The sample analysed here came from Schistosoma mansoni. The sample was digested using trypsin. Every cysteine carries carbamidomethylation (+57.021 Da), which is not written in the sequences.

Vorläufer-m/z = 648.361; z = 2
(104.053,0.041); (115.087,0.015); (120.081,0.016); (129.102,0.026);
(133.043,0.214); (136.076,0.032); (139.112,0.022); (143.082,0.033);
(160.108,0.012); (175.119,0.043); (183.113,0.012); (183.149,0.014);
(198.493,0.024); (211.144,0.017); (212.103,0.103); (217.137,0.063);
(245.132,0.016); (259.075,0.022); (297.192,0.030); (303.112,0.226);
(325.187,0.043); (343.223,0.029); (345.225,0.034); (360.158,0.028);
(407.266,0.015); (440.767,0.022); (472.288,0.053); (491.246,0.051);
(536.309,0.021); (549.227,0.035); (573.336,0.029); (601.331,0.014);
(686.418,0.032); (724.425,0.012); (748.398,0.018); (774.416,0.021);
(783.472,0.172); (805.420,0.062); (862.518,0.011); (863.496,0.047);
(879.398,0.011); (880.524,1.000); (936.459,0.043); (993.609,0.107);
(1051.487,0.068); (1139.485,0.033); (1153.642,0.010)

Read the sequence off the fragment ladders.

Precursor m/z 648.361 at 2+ works out to 1294.707 Da neutral mass.

The y-ion series, read from the C-terminus, with a start of 19.018 (water plus a proton):
y1 175.119: +156.101 = R
y3 345.225: +170.106 = maybe A + V, or G + L/I; order not shown
y5 573.336: +228.111 = maybe D + L/I, or E + V, or M + P; order not shown
y6 686.418: +113.082 = L/I
y7 783.472: +97.054 = P
y8 880.524: +97.052 = P
y9 993.609: +113.085 = L/I
y10 1153.642: +160.033 = C(+57.02)
Gap from the last y ion to MH+: 142.07 = perhaps A + A

b series, read from the N-terminus, beginning at a proton (1.007):
b2 143.082: +142.075 = perhaps A + A
b3 303.112: +160.030 = C(+57.02)

Reading, N- to C-terminus: [gap 142.075]CLPPL[gap 228.111][gap 170.106]R (unresolved stretches are given as masses). L stands for leucine or isoleucine, which have the same mass.

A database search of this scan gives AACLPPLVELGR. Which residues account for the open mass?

The gap of 142.075 is AA, calculated 142.074.
The gap of 228.111 is VE, calculated 228.111.
The gap of 170.106 is LG, calculated 170.106.
The whole peptide comes to 1294.707 Da, against 1294.707 measured.

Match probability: 99%
Peak annotations: 175.119 (y1); 345.225 (y3); 573.336 (y5); 686.418 (y6); 783.472 (y7); 880.524 (y8); 440.767 (y8(2+)); 993.609 (y9); 1153.642 (y10); 143.082 (b2); 303.112 (b3); 862.518 (y8-H2O); 863.496 (y8-NH3); 115.087 (a2); 183.149 (internal-LP-CO); 211.144 (internal-LP); 407.266 (internal-PPLV); 536.309 (internal-PPLVE); 133.043 (C(cam) immonium)